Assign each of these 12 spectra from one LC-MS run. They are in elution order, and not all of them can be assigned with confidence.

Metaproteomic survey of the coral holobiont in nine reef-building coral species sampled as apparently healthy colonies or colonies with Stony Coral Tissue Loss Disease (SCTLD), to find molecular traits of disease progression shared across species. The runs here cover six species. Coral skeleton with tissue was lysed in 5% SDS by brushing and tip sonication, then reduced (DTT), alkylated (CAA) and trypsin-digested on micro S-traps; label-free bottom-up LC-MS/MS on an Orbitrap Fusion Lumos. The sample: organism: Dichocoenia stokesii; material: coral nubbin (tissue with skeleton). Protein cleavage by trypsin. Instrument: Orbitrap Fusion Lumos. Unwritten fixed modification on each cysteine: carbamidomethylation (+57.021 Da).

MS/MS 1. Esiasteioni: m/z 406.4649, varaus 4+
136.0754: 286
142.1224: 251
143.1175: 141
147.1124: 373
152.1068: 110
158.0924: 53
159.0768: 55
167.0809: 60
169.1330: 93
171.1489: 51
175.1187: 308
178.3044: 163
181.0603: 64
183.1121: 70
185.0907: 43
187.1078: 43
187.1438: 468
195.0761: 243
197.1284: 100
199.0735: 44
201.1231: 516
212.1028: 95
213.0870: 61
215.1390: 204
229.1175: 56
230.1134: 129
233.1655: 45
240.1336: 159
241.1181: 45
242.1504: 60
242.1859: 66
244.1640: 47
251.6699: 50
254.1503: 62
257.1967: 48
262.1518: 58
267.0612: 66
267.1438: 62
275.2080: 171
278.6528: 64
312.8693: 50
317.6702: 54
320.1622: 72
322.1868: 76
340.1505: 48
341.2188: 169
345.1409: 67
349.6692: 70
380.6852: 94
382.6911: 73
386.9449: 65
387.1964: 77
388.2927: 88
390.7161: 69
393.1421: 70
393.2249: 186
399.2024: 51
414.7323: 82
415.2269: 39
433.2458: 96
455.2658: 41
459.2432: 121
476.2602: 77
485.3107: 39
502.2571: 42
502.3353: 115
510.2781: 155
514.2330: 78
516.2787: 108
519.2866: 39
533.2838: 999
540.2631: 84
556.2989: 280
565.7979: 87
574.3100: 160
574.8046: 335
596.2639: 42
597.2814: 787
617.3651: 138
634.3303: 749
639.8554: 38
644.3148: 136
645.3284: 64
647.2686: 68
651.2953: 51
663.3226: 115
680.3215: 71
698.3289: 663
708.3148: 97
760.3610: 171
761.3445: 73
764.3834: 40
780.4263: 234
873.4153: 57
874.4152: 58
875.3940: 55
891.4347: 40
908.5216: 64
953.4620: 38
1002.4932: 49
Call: TQDLQEKYDNLKK, near certain, 99%
Theoretical neutral mass: 1621.8312 Da; Share of listed intensity explained: 21%
Matched peaks: 136.0754 = Y immonium, 147.1124 = y1, 212.1028 = b2-18, 213.0870 = b2-17, 230.1134 = b2, 251.6699 = y4(2+), 257.1967 = y2-18, 275.2080 = y2, 345.1409 = b3, 388.2927 = y3, 390.7161 = y6(2+), 393.1421 = internal-YDN, 485.3107 = y4-17, 502.3353 = y4, 510.2781 = y8-18(2+), 519.2866 = y8(2+), 574.3100 = y9-18(2+), 574.8046 = y9-17(2+), 617.3651 = y5, 639.8554 = y10(2+), 780.4263 = y6, 908.5216 = y7

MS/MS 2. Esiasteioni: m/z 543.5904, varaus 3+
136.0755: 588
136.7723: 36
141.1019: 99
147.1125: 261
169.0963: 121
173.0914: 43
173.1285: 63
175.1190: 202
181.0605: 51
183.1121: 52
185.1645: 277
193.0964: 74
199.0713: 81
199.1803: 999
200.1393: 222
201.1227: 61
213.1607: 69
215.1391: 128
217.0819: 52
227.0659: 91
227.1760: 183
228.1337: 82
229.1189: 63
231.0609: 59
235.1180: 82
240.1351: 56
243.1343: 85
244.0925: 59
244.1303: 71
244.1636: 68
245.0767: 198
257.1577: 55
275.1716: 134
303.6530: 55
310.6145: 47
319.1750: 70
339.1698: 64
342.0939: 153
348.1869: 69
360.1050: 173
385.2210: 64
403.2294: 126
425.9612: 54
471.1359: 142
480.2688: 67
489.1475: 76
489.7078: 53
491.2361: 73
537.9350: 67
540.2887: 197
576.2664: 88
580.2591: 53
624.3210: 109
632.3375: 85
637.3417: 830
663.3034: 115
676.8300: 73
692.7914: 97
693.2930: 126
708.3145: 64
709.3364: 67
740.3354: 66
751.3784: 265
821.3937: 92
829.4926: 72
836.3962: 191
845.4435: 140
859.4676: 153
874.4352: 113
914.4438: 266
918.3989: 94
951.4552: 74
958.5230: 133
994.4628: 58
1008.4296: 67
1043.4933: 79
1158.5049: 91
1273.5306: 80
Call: LIEDDEYNPHQGAK, near certain, 99%
Theoretical neutral mass: 1627.7478 Da; Share of listed intensity explained: 59%
Matched peaks: 136.0755 = Y immonium, 147.1125 = y1, 199.1803 = a2, 200.1393 = y2-18, 201.1227 = y2-17, 215.1391 = internal-IE-28, 217.0819 = internal-ED-28, 227.0659 = internal-ED-18, 227.1760 = b2, 231.0609 = internal-DD, 235.1180 = internal-PH, 243.1343 = internal-IE, 245.0767 = internal-ED, 275.1716 = y3, 319.1750 = y6(2+), 342.0939 = internal-EDD-18, 360.1050 = internal-EDD, 385.2210 = y4-18, 403.2294 = y4, 489.1475 = internal-EDDE, 491.2361 = internal-PHQGA, 540.2887 = y5, 637.3417 = y6, 692.7914 = y12-18(2+), 693.2930 = y12-17(2+), 751.3784 = y7, 914.4438 = y8, 1043.4933 = y9, 1158.5049 = y10, 1273.5306 = y11

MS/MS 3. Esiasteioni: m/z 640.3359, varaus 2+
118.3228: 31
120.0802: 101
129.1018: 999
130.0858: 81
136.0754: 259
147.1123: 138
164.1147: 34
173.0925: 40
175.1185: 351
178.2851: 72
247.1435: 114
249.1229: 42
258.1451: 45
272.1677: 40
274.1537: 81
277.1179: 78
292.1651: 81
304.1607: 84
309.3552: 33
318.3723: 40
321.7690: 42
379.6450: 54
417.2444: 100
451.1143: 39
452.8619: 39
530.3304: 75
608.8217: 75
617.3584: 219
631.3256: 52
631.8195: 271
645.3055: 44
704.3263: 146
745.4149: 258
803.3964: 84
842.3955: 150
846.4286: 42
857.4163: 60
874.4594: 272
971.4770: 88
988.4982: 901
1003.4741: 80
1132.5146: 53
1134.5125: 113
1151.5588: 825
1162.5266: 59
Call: KYNEELKAER, very likely, 95%
Theoretical neutral mass: 1278.6568 Da; Share of listed intensity explained: 51%
Matched peaks: 136.0754 = Y immonium, 175.1185 = y1, 274.1537 = b2-18, 292.1651 = b2, 304.1607 = y2, 631.3256 = precursor-18(2+), 631.8195 = precursor-17(2+), 745.4149 = y6, 874.4594 = y7, 971.4770 = y8-17, 988.4982 = y8, 1151.5588 = y9

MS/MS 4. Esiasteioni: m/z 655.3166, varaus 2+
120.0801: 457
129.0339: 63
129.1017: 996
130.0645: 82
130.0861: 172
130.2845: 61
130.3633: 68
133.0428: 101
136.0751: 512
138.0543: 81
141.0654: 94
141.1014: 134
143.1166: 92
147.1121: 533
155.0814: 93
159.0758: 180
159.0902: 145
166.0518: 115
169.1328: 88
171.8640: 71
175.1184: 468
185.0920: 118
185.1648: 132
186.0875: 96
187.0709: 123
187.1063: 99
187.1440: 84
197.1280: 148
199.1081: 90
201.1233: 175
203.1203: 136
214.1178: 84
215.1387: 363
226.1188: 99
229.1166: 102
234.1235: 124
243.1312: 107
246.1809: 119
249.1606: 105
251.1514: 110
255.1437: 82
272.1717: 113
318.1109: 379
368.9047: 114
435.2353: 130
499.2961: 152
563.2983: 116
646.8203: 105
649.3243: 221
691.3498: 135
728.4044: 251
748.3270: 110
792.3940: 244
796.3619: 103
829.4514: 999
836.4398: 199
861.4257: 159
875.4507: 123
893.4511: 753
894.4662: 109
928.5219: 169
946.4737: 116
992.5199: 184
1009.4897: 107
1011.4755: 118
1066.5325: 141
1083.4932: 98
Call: ADMVTTQQLM(ox)R, near certain, 99%
Theoretical neutral mass: 1308.6166 Da; Share of listed intensity explained: 35%
Matched peaks: 159.0758 = a2, 175.1184 = y1, 187.0709 = b2, 318.1109 = b3, 435.2353 = y3, 499.2961 = y4-64, 563.2983 = y4, 691.3498 = y5, 728.4044 = y6-64, 792.3940 = y6, 829.4514 = y7-64, 875.4507 = y7-18, 893.4511 = y7, 928.5219 = y8-64, 992.5199 = y8

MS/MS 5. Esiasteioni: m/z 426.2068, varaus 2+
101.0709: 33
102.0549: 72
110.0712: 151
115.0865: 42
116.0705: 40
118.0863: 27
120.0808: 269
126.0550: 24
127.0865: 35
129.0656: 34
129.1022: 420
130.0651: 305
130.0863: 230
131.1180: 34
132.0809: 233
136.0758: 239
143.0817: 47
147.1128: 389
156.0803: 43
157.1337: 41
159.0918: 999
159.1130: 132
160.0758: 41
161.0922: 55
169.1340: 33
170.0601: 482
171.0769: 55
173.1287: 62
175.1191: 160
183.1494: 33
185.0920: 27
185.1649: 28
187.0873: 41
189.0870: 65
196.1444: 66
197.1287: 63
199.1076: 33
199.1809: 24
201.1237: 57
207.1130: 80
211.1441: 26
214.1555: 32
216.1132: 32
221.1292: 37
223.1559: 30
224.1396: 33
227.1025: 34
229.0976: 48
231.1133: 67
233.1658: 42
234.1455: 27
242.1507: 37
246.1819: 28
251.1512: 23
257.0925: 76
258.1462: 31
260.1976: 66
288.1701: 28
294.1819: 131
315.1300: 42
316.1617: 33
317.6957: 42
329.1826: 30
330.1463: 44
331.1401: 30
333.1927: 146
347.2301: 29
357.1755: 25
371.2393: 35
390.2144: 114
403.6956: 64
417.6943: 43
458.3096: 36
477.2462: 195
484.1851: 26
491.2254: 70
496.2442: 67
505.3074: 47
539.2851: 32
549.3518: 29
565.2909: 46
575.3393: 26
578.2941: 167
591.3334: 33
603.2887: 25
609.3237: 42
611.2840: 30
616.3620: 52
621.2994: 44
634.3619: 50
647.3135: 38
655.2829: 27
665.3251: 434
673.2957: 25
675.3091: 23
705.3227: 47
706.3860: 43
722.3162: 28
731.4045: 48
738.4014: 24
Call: WSTSGWK, near certain, 98%
Theoretical neutral mass: 850.3974 Da; Share of listed intensity explained: 38%
Matched peaks: 129.1022 = y1-18, 130.0863 = y1-17, 147.1128 = y1, 159.0918 = W immonium, 331.1401 = internal-SGW, 333.1927 = y2, 390.2144 = y3, 417.6943 = precursor-17(2+), 477.2462 = y4, 578.2941 = y5, 647.3135 = y6-18, 665.3251 = y6

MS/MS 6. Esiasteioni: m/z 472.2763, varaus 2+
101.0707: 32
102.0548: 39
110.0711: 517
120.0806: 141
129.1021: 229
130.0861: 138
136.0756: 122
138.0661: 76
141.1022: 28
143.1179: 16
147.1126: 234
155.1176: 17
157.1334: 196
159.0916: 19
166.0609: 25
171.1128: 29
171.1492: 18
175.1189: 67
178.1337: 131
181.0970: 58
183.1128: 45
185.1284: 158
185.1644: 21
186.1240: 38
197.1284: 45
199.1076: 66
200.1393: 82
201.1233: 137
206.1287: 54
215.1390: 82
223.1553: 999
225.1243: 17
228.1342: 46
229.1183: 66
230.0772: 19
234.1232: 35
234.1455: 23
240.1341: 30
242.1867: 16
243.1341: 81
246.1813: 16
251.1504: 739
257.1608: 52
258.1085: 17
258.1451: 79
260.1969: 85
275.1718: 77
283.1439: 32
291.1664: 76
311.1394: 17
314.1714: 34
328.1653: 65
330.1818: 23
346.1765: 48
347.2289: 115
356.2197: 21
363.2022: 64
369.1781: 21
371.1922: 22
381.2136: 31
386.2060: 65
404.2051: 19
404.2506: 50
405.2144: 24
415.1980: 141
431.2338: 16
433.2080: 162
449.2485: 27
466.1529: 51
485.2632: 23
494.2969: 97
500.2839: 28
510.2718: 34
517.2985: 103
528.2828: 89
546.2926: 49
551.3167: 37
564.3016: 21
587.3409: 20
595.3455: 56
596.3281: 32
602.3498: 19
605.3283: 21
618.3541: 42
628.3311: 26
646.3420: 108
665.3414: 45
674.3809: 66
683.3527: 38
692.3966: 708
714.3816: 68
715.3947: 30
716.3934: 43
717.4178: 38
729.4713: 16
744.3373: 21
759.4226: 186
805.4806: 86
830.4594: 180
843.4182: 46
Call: IALEEQLK, toss-up, 45% / LAIEEQIK, toss-up, 45%
The sequence fits with Ile and with Leu.
Matched peaks (first sequence): 101.0707 = Q immonium, 102.0548 = E immonium, 129.1021 = y1-18, 130.0861 = y1-17, 147.1126 = y1, 157.1334 = a2, 185.1284 = b2, 242.1867 = y2-18, 260.1969 = y2, 517.2985 = y4, 628.3311 = y5-18, 646.3420 = y5, 759.4226 = y6, 830.4594 = y7
Apparently also in the isolation window: HLPTFSLK [z=2] - 251.1504 = b2, 347.2289 = y3, 449.2485 = b4, 494.2969 = y4, 595.3455 = y5, 683.3527 = b6, 692.3966 = y6, 805.4806 = y7

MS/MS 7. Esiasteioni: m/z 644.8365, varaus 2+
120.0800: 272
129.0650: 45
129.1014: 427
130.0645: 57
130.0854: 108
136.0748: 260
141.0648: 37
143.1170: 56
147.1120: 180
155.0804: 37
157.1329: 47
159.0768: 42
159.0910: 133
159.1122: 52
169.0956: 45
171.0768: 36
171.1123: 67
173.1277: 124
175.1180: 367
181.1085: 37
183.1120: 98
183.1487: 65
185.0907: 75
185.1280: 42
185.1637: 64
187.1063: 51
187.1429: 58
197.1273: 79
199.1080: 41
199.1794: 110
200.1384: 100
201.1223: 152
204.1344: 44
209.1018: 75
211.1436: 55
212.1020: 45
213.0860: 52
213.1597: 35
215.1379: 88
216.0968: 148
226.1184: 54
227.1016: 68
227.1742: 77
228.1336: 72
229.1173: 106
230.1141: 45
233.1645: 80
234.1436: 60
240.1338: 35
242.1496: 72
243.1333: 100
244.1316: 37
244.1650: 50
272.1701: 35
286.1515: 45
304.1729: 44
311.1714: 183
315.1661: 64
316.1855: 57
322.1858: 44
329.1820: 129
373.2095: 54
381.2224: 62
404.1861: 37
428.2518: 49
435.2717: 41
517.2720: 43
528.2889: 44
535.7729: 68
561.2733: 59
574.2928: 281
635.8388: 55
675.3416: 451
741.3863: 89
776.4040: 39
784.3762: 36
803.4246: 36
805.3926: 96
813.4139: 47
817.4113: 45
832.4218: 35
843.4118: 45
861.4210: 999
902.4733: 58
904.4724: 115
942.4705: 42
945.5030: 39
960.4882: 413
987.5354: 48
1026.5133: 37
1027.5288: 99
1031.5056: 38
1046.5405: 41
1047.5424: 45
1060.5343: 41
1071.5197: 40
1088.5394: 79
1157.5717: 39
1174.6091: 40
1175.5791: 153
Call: none found

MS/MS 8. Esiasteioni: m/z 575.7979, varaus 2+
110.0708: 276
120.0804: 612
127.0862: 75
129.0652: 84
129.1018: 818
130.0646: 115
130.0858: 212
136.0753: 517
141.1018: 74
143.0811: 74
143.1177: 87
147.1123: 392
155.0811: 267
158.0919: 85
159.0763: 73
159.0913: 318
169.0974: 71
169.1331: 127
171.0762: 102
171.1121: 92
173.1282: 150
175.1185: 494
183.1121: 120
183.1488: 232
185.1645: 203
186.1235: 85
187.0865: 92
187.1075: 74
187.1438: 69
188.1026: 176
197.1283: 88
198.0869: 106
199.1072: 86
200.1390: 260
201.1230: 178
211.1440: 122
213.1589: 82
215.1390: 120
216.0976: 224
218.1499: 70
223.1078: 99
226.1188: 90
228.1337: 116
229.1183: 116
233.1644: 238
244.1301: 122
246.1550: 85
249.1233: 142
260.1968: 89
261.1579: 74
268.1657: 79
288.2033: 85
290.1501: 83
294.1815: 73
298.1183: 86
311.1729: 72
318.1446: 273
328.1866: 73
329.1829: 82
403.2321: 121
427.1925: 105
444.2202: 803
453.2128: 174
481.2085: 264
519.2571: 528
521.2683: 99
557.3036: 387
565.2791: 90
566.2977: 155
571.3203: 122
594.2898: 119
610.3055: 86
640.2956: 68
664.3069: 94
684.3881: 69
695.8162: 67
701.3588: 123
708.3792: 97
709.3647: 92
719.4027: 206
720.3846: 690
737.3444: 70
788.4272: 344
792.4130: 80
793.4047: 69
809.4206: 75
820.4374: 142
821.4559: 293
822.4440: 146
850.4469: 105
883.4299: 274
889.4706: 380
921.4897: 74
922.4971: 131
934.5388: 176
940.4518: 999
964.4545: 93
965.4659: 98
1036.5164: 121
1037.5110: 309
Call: unassigned

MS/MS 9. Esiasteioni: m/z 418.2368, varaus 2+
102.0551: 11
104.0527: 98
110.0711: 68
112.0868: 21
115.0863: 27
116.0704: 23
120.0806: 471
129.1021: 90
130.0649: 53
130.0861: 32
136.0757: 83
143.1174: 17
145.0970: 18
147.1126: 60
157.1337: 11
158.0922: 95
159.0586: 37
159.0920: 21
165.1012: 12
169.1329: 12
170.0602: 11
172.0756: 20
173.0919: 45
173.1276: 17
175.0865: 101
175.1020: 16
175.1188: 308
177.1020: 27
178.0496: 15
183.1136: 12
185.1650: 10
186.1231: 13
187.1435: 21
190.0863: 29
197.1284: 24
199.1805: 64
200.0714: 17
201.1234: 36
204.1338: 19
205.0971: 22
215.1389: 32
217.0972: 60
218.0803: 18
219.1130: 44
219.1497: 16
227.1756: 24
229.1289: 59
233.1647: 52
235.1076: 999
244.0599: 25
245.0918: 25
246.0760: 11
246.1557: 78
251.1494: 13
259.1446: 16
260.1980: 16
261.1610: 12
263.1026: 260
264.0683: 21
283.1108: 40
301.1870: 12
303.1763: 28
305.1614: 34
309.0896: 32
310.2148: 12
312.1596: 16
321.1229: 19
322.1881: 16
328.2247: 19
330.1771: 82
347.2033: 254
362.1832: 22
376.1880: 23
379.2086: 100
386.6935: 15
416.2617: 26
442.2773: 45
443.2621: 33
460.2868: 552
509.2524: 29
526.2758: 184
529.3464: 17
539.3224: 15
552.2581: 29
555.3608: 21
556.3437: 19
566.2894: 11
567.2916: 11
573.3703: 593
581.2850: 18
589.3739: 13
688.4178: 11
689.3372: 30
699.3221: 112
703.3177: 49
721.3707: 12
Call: DFLLTAR, very likely, 85%
Theoretical neutral mass: 834.4600 Da; Share of listed intensity explained: 66%
Matched peaks: 112.0868 = R-17 immonium, 120.0806 = F immonium, 145.0970 = internal-TA-28, 158.0922 = y1-17, 173.0919 = internal-TA, 175.1188 = y1, 187.1435 = internal-LT-28, 197.1284 = internal-LT-18, 199.1805 = internal-LL-28, 215.1389 = internal-LT, 227.1756 = internal-LL, 229.1289 = y2-17, 233.1647 = internal-FL-28, 235.1076 = a2, 245.0918 = b2-18, 246.1557 = y2, 261.1610 = internal-FL, 263.1026 = b2, 310.2148 = internal-LLT-18, 328.2247 = internal-LLT, 330.1771 = y3-17, 347.2033 = y3, 376.1880 = b3, 442.2773 = y4-18, 443.2621 = y4-17, 460.2868 = y4, 555.3608 = y5-18, 556.3437 = y5-17, 573.3703 = y5

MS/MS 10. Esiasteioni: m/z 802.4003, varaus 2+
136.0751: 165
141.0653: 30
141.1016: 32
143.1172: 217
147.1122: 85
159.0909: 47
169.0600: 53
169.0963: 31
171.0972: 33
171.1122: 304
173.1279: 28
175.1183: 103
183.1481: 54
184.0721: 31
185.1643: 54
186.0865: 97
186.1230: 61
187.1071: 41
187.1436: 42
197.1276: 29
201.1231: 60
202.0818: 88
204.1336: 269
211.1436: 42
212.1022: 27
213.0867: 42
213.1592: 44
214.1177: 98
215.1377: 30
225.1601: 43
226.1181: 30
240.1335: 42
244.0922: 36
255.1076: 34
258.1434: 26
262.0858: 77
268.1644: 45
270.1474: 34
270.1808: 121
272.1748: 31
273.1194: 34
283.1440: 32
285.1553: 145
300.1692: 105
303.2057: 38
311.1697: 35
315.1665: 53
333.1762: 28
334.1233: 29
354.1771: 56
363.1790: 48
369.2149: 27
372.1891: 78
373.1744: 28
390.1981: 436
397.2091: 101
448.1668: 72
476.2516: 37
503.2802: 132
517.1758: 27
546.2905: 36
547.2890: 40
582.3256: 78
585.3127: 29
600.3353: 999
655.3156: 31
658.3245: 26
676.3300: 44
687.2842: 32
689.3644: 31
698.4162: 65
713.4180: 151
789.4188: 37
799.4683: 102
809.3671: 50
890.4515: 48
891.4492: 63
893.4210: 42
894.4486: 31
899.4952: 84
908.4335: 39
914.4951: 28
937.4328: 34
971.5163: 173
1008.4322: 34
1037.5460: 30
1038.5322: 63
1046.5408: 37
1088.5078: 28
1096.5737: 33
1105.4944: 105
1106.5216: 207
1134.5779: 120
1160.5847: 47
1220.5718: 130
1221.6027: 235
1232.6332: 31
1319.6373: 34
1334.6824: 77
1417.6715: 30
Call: VNAVNPTVVMTDMGR, very likely, 85%
Theoretical neutral mass: 1602.7858 Da; Share of listed intensity explained: 12%
Matched peaks: 175.1183 = y1, 186.1230 = a2, 214.1177 = b2, 285.1553 = b3, 363.1790 = y3, 809.3671 = y7, 908.4335 = y8, 1088.5078 = y10-18, 1106.5216 = y10, 1220.5718 = y11, 1319.6373 = y12

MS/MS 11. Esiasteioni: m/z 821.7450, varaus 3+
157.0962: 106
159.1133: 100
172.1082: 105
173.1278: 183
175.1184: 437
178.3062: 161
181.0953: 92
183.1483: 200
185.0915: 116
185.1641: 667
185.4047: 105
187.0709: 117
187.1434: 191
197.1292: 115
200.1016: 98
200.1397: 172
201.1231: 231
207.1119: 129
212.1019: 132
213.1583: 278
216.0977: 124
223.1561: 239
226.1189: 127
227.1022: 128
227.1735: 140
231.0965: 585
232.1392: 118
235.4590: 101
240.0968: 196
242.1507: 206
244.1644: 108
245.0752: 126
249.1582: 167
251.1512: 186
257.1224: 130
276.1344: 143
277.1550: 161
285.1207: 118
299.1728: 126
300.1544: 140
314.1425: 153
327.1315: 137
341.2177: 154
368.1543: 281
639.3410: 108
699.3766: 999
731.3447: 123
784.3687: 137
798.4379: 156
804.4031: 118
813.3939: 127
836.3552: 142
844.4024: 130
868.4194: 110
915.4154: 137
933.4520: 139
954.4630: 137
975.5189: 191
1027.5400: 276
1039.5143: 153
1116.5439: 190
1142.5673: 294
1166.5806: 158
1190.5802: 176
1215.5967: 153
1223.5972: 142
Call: no confident match

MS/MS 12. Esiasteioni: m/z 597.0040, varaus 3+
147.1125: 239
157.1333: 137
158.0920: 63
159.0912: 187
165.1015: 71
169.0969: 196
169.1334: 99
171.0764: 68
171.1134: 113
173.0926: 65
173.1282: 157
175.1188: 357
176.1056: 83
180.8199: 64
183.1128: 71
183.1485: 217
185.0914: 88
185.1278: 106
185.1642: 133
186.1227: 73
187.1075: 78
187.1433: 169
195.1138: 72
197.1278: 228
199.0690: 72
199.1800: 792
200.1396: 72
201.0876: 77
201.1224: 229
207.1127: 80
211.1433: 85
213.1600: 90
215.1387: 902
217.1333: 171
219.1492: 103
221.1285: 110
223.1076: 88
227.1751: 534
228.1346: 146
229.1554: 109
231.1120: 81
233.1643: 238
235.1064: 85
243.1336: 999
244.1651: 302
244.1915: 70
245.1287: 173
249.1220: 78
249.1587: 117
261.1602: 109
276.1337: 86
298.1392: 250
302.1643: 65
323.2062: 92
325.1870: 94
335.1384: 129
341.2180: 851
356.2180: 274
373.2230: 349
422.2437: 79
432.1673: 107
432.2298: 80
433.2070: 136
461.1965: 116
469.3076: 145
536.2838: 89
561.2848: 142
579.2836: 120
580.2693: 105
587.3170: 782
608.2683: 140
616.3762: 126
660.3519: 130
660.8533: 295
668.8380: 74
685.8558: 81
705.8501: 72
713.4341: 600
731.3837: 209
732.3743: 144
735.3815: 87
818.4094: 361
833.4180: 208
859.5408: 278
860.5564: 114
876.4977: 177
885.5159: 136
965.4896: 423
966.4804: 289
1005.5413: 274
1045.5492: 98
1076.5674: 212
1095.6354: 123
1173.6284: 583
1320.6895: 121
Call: none found